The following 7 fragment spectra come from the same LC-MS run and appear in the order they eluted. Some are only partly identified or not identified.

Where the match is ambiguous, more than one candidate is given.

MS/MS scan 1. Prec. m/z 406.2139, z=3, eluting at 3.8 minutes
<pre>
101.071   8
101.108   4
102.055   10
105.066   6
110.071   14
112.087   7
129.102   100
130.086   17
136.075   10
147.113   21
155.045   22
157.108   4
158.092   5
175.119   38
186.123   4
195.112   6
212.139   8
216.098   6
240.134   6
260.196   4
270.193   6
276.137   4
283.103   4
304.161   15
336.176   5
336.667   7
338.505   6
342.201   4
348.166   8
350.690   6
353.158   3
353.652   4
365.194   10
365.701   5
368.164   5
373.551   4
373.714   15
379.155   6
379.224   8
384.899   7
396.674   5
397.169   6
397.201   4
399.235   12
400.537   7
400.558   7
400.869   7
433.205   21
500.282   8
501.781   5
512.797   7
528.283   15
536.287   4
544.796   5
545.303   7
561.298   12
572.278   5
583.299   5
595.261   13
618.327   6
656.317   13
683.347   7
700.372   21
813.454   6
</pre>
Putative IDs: {"RIEEQKEER": "98%"}
Modifications: none; Calculated monoisotopic mass: 1215.6208 Da; Intensity explained: 26%; Backbone bonds with an ion: 6 of 8; Protein match: Misshapen-like kinase 1 (MINK1, Q8N4C8)
Fragment assignments: 101.071 imm(Q); 101.108 imm(K); 102.055 imm(E); 112.087 imm(R-NH3); 157.108 y1-H2O; 158.092 y1-NH3; 175.119 y1; 270.193 b2; 304.161 y2; 336.176 y5-H2O^2; 336.667 y5-NH3^2; 399.235 b3; 400.537 precursor-NH3^3; 400.869 precursor-NH3^3 M+1; 433.205 y3; 561.298 y4

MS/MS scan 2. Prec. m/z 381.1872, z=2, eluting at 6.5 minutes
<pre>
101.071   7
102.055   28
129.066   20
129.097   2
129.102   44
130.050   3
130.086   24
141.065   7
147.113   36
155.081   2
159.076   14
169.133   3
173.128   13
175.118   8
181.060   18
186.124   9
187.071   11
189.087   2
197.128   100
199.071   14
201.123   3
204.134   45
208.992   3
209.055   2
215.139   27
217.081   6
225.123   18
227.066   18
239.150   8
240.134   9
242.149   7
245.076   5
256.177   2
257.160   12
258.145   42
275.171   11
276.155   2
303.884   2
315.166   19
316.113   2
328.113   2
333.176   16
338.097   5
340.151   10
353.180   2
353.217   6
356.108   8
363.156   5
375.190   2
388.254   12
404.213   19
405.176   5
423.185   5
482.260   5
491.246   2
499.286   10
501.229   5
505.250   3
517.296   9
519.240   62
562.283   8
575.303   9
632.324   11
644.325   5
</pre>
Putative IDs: {"EIDAEGK": "98%"}
Modifications: none; Calculated monoisotopic mass: 760.3603 Da; Intensity explained: 45%; Backbone bonds with an ion: 6 of 6; Protein match: Mitochondrial import receptor subunit TOM70 (TOMM70, O94826)
Fragment assignments: 102.055 a1; 129.102 y1-H2O; 130.086 y1-NH3; 147.113 y1; 186.124 y2-H2O; 204.134 y2; 215.139 a2; 225.123 b2-H2O; 315.166 y3-H2O; 316.113 int(DAE); 333.176 y3; 340.151 b3-H2O; 404.213 y4; 501.229 y5-H2O; 519.240 y5; 632.324 y6

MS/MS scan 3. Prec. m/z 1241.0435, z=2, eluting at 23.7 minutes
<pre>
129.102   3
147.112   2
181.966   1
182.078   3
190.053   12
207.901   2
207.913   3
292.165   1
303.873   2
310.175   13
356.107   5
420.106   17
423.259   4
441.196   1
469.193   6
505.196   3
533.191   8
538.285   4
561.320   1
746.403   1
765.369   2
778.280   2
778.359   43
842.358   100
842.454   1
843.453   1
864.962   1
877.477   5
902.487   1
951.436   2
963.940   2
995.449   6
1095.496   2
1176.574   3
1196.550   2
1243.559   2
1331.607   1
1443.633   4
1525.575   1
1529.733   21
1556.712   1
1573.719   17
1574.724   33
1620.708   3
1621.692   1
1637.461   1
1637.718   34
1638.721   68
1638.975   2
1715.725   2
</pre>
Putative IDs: none found

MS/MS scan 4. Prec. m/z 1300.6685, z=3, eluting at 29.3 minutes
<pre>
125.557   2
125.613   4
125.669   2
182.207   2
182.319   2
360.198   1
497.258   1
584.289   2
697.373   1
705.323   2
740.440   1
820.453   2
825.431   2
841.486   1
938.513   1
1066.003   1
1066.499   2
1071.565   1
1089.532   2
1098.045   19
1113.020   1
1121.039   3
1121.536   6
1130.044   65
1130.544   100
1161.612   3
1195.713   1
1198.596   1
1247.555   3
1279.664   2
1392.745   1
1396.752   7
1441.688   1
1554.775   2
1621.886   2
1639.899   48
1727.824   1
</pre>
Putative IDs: not identified

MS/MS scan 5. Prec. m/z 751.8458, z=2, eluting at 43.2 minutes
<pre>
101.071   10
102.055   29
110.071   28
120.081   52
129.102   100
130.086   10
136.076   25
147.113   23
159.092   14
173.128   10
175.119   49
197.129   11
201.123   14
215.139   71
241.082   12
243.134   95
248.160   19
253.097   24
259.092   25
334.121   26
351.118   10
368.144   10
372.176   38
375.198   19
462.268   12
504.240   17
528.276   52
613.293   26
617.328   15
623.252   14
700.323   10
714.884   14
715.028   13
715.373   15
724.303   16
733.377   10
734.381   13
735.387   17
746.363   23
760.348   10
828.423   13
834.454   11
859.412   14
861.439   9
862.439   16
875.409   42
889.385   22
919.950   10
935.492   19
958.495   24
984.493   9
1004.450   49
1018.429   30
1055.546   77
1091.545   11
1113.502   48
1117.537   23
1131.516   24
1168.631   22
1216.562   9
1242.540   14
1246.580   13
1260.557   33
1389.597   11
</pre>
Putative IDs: {"LEEM[Oxidation]EEKYLM[Oxidation]R": "50%"}
Fragment assignments: 102.055 imm(E); 136.076 imm(Y); 175.119 y1; 215.139 a2; 243.134 b2; 372.176 b3; 1004.450 b8-CH4SO; 1113.502 y8-H2O; 1117.537 b9-CH4SO; 1131.516 y8; 1242.540 y9-H2O; 1260.557 y9; 1389.597 y10

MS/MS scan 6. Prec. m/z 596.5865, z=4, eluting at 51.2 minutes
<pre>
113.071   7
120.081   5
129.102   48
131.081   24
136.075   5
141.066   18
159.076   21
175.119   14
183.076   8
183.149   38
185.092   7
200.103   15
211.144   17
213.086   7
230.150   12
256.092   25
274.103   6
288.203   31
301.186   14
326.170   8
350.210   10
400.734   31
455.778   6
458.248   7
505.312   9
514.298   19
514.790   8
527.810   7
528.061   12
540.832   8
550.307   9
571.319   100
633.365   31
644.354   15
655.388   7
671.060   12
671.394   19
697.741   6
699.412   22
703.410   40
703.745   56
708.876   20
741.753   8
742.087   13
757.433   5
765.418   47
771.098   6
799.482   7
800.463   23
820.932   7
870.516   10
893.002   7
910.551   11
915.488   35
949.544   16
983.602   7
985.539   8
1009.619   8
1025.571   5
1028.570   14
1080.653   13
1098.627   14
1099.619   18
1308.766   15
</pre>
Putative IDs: unknown

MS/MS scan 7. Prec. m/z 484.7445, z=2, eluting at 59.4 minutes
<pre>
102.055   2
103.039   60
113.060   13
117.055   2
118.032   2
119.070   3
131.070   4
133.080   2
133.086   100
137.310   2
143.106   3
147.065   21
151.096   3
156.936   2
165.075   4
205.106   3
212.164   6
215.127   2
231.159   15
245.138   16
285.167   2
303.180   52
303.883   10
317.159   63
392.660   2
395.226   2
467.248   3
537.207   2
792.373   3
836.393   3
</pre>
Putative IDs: no peptide assigned

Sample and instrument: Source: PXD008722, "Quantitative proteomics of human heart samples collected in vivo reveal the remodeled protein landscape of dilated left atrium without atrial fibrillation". Sample source (organism): Homo sapiens. Conditions of this sample: material: right atrium biopsy; clinical group: mitral valve regurgitation; fraction: 4. The protease here was trypsin. Instrument: Q Exactive, HCD.